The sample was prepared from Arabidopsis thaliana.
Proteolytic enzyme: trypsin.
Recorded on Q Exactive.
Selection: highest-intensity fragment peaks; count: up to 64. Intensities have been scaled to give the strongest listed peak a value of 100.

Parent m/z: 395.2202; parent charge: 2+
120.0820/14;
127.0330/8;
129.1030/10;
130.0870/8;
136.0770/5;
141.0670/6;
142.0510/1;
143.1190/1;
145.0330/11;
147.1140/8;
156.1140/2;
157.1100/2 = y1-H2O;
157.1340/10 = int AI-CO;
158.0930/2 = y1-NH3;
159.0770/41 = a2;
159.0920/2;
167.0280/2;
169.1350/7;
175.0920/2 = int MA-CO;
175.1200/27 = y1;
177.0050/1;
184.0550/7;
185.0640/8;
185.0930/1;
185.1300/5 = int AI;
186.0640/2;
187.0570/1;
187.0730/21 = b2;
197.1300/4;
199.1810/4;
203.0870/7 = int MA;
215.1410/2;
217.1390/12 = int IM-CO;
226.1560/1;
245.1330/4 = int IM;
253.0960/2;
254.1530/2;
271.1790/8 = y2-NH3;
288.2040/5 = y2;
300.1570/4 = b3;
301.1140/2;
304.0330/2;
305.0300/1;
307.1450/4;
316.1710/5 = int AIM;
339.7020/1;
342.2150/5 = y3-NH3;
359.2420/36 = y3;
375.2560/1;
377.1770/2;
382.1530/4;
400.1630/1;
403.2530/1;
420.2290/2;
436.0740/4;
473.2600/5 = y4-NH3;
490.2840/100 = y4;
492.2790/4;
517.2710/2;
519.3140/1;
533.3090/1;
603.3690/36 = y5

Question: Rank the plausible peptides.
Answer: DAIMAIR - 0.99

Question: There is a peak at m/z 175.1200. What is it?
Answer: m/z 175.1200 is identified as y1, representing the last residue (R), charge 1+.

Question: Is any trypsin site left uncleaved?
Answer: Count: 0.

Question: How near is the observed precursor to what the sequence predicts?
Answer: The calculated m/z comes out at 395.2180, for an error of +5.6 ppm.